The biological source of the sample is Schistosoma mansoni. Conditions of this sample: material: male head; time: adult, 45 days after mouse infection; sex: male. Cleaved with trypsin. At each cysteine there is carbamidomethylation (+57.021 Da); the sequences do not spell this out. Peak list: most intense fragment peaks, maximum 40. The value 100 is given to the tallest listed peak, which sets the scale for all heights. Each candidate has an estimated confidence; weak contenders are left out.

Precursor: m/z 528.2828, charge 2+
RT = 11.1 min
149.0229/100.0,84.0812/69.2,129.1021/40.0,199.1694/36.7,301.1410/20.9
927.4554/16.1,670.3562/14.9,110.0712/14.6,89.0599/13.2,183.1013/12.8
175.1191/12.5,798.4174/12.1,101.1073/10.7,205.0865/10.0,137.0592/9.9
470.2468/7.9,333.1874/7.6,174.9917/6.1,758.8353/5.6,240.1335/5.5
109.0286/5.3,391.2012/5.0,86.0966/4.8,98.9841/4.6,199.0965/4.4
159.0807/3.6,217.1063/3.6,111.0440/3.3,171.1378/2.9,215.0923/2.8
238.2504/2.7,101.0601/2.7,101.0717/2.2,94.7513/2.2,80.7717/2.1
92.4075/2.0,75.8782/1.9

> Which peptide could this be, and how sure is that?
KEQSIHSAR
P(correct): 0.99
Also possible: none

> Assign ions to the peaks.
84.0812	immonium K-NH3
86.0966	immonium L/I
101.0717	immonium Q
101.1073	a1
110.0712	immonium H
175.1191	y1
240.1335	b2-H2O
333.1874	y3
391.2012	y7-NH3++
470.2468	y4
670.3562	y6
798.4174	y7
927.4554	y8

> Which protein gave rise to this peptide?
Large ribosomal subunit protein uL29 (G4V5M1), residues 100 to 108.

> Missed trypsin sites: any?
Cleavage did not occur after K1; the total is 1.